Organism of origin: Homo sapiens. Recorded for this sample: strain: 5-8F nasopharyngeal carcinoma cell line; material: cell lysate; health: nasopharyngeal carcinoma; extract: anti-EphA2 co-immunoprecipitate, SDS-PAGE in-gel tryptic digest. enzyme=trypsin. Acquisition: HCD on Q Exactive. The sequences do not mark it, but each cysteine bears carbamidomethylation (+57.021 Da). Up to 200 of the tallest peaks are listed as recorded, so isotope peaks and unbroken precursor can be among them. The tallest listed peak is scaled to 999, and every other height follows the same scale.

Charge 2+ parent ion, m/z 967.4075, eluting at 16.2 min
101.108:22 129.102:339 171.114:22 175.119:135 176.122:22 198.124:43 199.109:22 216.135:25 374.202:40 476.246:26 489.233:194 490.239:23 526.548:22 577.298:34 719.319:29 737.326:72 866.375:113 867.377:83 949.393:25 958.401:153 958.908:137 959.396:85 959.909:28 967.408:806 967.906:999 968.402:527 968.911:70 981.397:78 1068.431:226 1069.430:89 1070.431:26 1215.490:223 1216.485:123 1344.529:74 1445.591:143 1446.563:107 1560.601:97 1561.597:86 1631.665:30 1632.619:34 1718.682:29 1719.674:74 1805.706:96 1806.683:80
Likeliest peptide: KSSADTEFSDECTTAER 0.99
Modified residues: only the fixed ones | Monoisotopic mass: 1932.8007 Da | Precursor error: -0.1 ppm | Share of listed intensity explained: 86% | Bond coverage: 14 of 16 | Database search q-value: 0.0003 | Order taken from the database: T14-E16
Interpreted peaks:
101.11  a1
175.12  y1
176.12  y1 iso1
198.12  b2-H2O
199.11  b2-NH3
216.14  b2
374.20  b4
476.25  y4
489.23  b5
490.24  b5 iso1
577.30  y5
719.32  b7
737.33  y6
866.38  b8
867.38  b8 iso1
958.40  p-H2O 2+
958.91  p-H2O 2+ iso1
967.41  p 2+
967.91  p 2+ iso1
968.40  p 2+ iso2
968.91  p 2+ iso3
981.40  y8
1068.43  b10
1069.43  b10 iso1
1070.43  b10 iso2
1215.49  y10
1216.49  y10 iso1
1344.53  y11
1445.59  y12
1560.60  y13
1561.60  y13 iso1
1631.67  y14
1718.68  y15
1805.71  y16